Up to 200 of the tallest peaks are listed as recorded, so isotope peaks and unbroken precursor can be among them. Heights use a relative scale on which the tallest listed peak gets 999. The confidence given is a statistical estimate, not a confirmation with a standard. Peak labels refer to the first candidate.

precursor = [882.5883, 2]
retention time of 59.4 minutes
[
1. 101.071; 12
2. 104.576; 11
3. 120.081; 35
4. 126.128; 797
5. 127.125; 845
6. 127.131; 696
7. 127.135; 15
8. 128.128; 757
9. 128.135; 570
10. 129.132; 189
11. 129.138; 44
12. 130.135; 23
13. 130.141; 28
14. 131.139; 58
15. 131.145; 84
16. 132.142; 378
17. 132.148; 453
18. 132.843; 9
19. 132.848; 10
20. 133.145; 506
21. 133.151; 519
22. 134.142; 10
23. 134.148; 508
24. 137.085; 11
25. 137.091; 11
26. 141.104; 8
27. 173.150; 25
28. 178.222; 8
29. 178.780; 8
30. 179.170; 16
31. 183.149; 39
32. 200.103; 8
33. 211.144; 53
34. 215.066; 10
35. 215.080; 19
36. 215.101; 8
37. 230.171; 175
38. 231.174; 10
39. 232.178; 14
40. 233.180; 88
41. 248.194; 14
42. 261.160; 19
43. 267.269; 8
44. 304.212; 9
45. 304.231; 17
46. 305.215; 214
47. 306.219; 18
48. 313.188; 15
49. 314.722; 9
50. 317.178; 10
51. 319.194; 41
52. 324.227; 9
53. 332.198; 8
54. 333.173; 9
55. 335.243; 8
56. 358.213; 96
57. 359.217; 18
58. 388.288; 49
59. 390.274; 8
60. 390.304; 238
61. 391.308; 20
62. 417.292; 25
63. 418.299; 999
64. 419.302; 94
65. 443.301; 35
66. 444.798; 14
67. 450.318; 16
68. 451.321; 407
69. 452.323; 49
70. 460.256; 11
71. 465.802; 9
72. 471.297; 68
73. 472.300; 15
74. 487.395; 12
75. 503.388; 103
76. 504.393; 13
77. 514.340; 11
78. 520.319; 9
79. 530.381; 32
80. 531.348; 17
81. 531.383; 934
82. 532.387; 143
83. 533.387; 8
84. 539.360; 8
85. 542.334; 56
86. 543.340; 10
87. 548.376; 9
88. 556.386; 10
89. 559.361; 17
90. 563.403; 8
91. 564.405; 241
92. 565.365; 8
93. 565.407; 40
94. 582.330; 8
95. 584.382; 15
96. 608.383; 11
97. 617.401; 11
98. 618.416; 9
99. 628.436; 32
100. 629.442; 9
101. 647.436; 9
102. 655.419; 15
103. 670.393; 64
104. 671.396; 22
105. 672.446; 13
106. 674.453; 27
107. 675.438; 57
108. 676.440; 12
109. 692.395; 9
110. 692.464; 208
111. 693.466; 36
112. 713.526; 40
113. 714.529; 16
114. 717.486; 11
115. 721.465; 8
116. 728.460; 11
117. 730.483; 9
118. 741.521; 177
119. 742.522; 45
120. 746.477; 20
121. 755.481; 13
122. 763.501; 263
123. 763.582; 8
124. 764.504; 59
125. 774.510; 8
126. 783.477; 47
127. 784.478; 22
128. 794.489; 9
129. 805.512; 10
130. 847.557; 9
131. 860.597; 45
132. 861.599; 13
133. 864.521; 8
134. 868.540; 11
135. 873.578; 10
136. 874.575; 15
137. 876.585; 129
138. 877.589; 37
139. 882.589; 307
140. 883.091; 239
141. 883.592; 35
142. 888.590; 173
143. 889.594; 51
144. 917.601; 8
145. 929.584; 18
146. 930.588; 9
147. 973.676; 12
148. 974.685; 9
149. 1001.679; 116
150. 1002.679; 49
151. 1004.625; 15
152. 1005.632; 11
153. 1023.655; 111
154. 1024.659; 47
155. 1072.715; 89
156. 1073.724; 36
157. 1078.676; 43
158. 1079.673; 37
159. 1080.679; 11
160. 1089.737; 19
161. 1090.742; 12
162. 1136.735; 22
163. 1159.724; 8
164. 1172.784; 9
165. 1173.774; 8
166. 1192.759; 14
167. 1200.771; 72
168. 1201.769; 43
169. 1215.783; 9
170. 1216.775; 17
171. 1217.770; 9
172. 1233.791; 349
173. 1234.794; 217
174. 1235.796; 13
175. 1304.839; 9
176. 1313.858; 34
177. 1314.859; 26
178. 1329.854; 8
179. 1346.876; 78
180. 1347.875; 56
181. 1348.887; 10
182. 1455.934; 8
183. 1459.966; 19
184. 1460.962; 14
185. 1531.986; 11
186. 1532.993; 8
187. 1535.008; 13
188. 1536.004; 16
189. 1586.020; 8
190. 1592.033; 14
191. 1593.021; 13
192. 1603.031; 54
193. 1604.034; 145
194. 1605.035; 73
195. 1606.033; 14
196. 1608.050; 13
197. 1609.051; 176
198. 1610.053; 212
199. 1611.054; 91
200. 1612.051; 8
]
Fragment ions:
y1 +K[TMTpro] 451.321
y2 +L 564.405
y3 +Q 692.464
y4 +A 763.501
y5 +L 876.585
y6 +F 1023.655
y7 +L 1136.735
y8 +P 1233.791
y8 2+ 617.401
y9 +L 1346.876
b1 +[TMTpro]-L 418.299
b2 +L 531.383
b3 +P 628.436
b4 +L 741.521
b5 +F 888.590
b6 +L 1001.679
b7 +A 1072.715
b8 +Q 1200.771
b9 +L 1313.858
y3-H2O 674.453
y3-NH3 675.438
y4-NH3 746.477
y8-NH3 1216.775
y9-NH3 1329.854
a1 390.304
a2 503.388
a4 713.526
a5 860.597
a6 973.676
p-H2O 2+ 873.578
p 2+ 882.589
LP-CO internal 183.149
AQ internal 200.103
LP internal 211.144
LF internal 261.160
LAQ internal 313.188
LPL internal 324.227
FLA internal 332.198
PLF internal 358.213
FLAQ internal 460.256
LPLF internal 471.297
PLFLA internal 542.334
PLFLAQ internal 670.393
Imm-Q 101.071
Imm-F 120.081
intact tag 305.215
reporter ion 126.128
reporter ion 127.125
reporter ion 127.131
reporter ion 127.135
reporter ion 128.128
reporter ion 128.135
reporter ion 129.132
reporter ion 129.138
reporter ion 130.135
reporter ion 130.141
reporter ion 131.139
reporter ion 131.145
reporter ion 132.142
reporter ion 132.148
reporter ion 133.145
reporter ion 133.151
reporter ion 134.142
reporter ion 134.148
intact tag isotope 306.219
PLF internal isotope 359.217
a1 isotope 391.308
b1 isotope 419.302
y1 isotope 452.323
LPLF internal isotope 472.300
a2 isotope 504.393
b2 isotope 532.387
b2 2nd isotope 533.387
PLFLA internal isotope 543.340
y2 isotope 565.407
b3 isotope 629.442
PLFLAQ internal isotope 671.396
y3-NH3 isotope 676.440
y3 isotope 693.466
a4 isotope 714.529
b4 isotope 742.522
y4 isotope 764.504
a5 isotope 861.599
y5 isotope 877.589
p 2+ isotope 883.091
p 2+ 2nd isotope 883.592
b5 isotope 889.594
a6 isotope 974.685
b6 isotope 1002.679
y6 isotope 1024.659
b7 isotope 1073.724
b8 isotope 1201.769
y8-NH3 isotope 1217.770
y8 isotope 1234.794
y8 2nd isotope 1235.796
b9 isotope 1314.859
y9 isotope 1347.875
y9 2nd isotope 1348.887
Candidates, best first: {"[TMTpro]-LLPLFLAQLK[TMTpro]": "99%"}
Calculated monoisotopic mass: 1763.1570 Da; Share of listed intensity explained: 86%; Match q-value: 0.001; Stretches of unproven order: none

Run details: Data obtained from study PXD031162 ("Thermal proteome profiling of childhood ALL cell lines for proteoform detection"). Biological source: Homo sapiens. Conditions of this sample: material: cells; health: childhood B cell precursor acute lymphoblastic leukemia; extract: soluble protein after heat treatment; fraction: 56. Peptides were produced with trypsin as the protease. Spectra from Q Exactive HF, fragmentation method HCD.